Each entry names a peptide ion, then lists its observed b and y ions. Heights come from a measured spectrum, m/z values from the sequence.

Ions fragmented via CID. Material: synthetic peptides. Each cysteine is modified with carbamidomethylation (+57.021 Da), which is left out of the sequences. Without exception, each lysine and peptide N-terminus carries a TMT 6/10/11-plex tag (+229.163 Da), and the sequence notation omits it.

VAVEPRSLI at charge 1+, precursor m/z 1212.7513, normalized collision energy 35
400.276/7 "b2", 499.344/11 "b3", 585.372/100 "y5", 628.387/35 "b4", 714.414/2 "y6"
725.440/1 "b5", 813.483/2 "y7", 881.541/12 "b6", 884.520/4 "y8", 968.573/8 "b7"
1081.657/10 "b8"

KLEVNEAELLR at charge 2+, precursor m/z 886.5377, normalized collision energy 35
288.203/2 "y2", 401.287/26 "y3", 472.264/1 "y8^2+", 521.837/10 "b5^2+", 530.330/4 "y4"
586.358/24 "b6^2+", 587.428/53 "b1", 601.367/63 "y5", 621.877/28 "b7^2+", 686.398/98 "b8^2+"
700.512/19 "b2", 730.409/9 "y6", 742.940/100 "b9^2+", 799.482/33 "b10^2+", 829.555/53 "b3"
844.452/20 "y7", 928.623/13 "b4", 943.521/48 "y8", 1042.666/17 "b5", 1072.563/23 "y9"
1171.709/50 "b6", 1185.647/63 "y10", 1242.746/10 "b7", 1371.788/47 "b8", 1484.872/16 "b9"
1597.957/43 "b10"

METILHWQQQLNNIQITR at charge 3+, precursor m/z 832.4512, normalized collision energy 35
276.167/5 "y2", 361.211/3 "b1", 389.251/8 "y3", 429.743/6 "y7^2+", 477.768/53 "b6^2+"
490.253/12 "b2", 517.309/22 "y4", 570.807/24 "b7^2+", 591.301/12 "b3", 614.344/4 "y10^2+"
630.393/10 "y5", 634.837/55 "b8^2+", 678.373/9 "y11^2+", 698.866/51 "b9^2+", 704.385/37 "b4"
744.436/19 "y6", 762.895/59 "b10^2+", 771.413/10 "y12^2+", 817.469/100 "b5", 819.437/26 "b11^2+"
839.942/4 "y13^2+", 858.479/44 "y7", 876.459/14 "b12^2+", 896.484/1 "y14^2+", 933.480/32 "b13^2+"
953.026/6 "y15^2+", 954.528/49 "b6", 971.563/38 "y8", 990.022/18 "b14^2+", 1003.550/18 "y16^2+"
1054.051/26 "b15^2+", 1068.071/5 "y17^2+", 1099.622/29 "y9", 1110.594/13 "b16^2+", 1140.607/9 "b7"
1161.117/24 "b17^2+", 1227.680/37 "y10", 1268.666/5 "b8", 1355.739/26 "y11", 1524.783/3 "b10"
1541.818/8 "y12"

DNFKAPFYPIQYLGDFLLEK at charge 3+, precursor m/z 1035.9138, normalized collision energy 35
345.197/6 "b1", 376.276/27 "y1", 459.240/4 "b2", 482.287/10 "b4^2+", 505.318/17 "y2"
517.805/15 "b5^2+", 566.332/3 "b6^2+", 606.308/3 "b3", 618.402/41 "y3", 639.866/42 "b7^2+"
663.879/5 "y9^2+", 721.398/62 "b8^2+", 727.908/4 "y10^2+", 731.486/29 "y4", 769.924/17 "b9^2+"
826.466/52 "b10^2+", 832.977/5 "y12^2+", 878.555/50 "y5", 890.495/100 "b11^2+", 914.508/9 "y13^2+"
963.566/28 "b4", 972.027/80 "b12^2+", 988.043/1 "y14^2+", 993.582/34 "y6", 1050.603/68 "y7"
1057.080/17 "b14^2+", 1114.593/67 "b15^2+", 1131.656/3 "b6", 1163.687/41 "y8", 1188.127/40 "b16^2+"
1244.669/42 "b17^2+", 1250.716/7 "y17^2+", 1278.725/14 "b7", 1301.212/12 "b18^2+", 1324.251/4 "y18^2+"
1326.751/33 "y9", 1365.733/10 "b19^2+", 1381.272/9 "y19^2+", 1441.788/38 "b8", 1454.809/14 "y10"
1567.893/6 "y11", 1651.925/5 "b10", 1664.946/22 "y12", 1779.983/1 "b11", 1828.009/4 "y13"

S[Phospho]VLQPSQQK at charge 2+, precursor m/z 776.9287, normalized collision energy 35
376.276/9 "y1", 397.169/4 "b1", 504.334/3 "y2", 529.314/1 "y7^2+", 609.321/11 "b3"
632.393/3 "y3", 719.425/42 "y4", 737.380/100 "b4", 816.478/67 "y5", 944.536/8 "y6"
1057.620/9 "y7", 1156.689/5 "y8", 1177.582/3 "b8"

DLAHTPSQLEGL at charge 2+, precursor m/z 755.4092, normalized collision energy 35
345.197/7 "b1", 431.250/1 "y4", 458.281/7 "b2", 476.258/2 "b7^2+", 526.772/5 "y10^2+"
529.318/16 "b3", 540.288/19 "b8^2+", 559.309/1 "y5", 583.314/11 "y11^2+", 596.830/45 "b9^2+"
646.341/2 "y6", 661.351/100 "b10^2+", 666.377/35 "b4", 689.862/39 "b11^2+", 743.393/25 "y7"
767.425/37 "b5", 844.441/14 "y8", 951.510/3 "b7", 981.500/5 "y9", 1052.537/2 "y10"
1079.568/5 "b8", 1165.621/4 "y11", 1192.652/2 "b9"

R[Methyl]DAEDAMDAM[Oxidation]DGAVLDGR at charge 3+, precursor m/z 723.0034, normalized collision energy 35
230.629/9 "y4^2+", 232.140/23 "y2", 258.161/7 "b2^2+", 315.682/2 "y6^2+", 344.193/5 "y7^2+"
347.167/4 "y3", 358.200/8 "b4^2+", 400.287/3 "b1", 401.706/2 "y8^2+", 415.714/82 "b5^2+"
451.232/13 "b6^2+", 460.251/13 "y4", 475.224/3 "y9^2+", 510.743/3 "y10^2+", 515.314/10 "b2"
516.753/18 "b7^2+", 559.320/16 "y5", 568.256/3 "y11^2+", 574.266/92 "b8^2+", 586.351/4 "b3"
609.785/40 "b9^2+", 630.357/14 "y6", 633.776/3 "y12^2+", 669.295/6 "y13^2+", 683.302/20 "b10^2+"
687.378/50 "y7", 715.394/5 "b4", 740.816/45 "b11^2+", 769.327/12 "b12^2+", 791.330/6 "y15^2+"
802.405/28 "y8", 804.845/25 "b13^2+", 826.848/5 "y16^2+", 830.421/13 "b5", 854.379/17 "b14^2+"
884.362/9 "y17^2+", 901.458/10 "b6", 910.921/9 "b15^2+", 949.441/9 "y9", 968.435/100 "b16^2+"
996.946/7 "b17^2+", 1020.478/28 "y10", 1032.498/9 "b7", 1135.505/7 "y11", 1147.525/10 "b8"
1218.562/5 "b9", 1266.545/2 "y12", 1337.582/11 "y13"

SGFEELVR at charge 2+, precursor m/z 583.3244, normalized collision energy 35
175.119/14 "y1", 258.661/1 "y4^2+", 274.187/3 "y2", 317.202/7 "b1", 374.224/6 "b2"
387.271/35 "y3", 396.716/1 "y6^2+", 516.314/45 "y4", 521.292/24 "b3", 645.357/5 "y5"
650.335/52 "b4", 779.377/100 "b5", 792.425/6 "y6", 849.446/19 "y7", 892.461/64 "b6"
991.530/37 "b7"

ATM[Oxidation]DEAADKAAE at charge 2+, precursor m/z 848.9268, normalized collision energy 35
301.207/5 "b1", 402.255/4 "b2", 549.290/2 "b3", 647.393/100 "y4", 648.303/38 "y10^2+"
664.317/30 "b4", 704.363/12 "b9^2+", 739.882/27 "b10^2+", 762.419/10 "y5", 775.400/42 "b11^2+"
793.360/8 "b5", 833.457/11 "y6", 864.397/4 "b6", 904.494/18 "y7", 935.434/7 "b7"
1033.536/46 "y8", 1050.461/50 "b8", 1148.563/6 "y9", 1295.599/1 "y10", 1396.646/3 "y11"
1478.756/5 "b10"

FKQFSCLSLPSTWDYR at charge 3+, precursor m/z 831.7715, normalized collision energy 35
338.182/52 "y2", 367.752/1 "b2^2+", 377.239/2 "b1", 431.781/6 "b3^2+", 453.209/1 "y3"
462.714/2 "y7^2+", 505.315/10 "b4^2+", 548.831/6 "b5^2+", 619.314/4 "y10^2+", 628.847/36 "b6^2+"
639.289/2 "y4", 685.389/39 "b7^2+", 728.905/92 "b8^2+", 734.497/3 "b2", 740.336/3 "y5"
785.447/54 "b9^2+", 816.380/1 "y13^2+", 833.973/1 "b10^2+", 862.555/3 "b3", 877.489/4 "b11^2+"
880.409/1 "y14^2+", 924.421/73 "y7", 928.013/3 "b12^2+", 1009.624/3 "b4", 1021.053/2 "b13^2+"
1037.505/9 "y8", 1059.038/6 "y15^2+", 1078.566/100 "b14^2+", 1096.656/3 "b5", 1124.537/20 "y9"
1160.098/3 "b15^2+", 1237.621/4 "y10", 1256.686/2 "b6", 1369.770/3 "b7", 1397.652/2 "y11"
1456.802/5 "b8", 1484.684/2 "y12", 1569.886/13 "b9"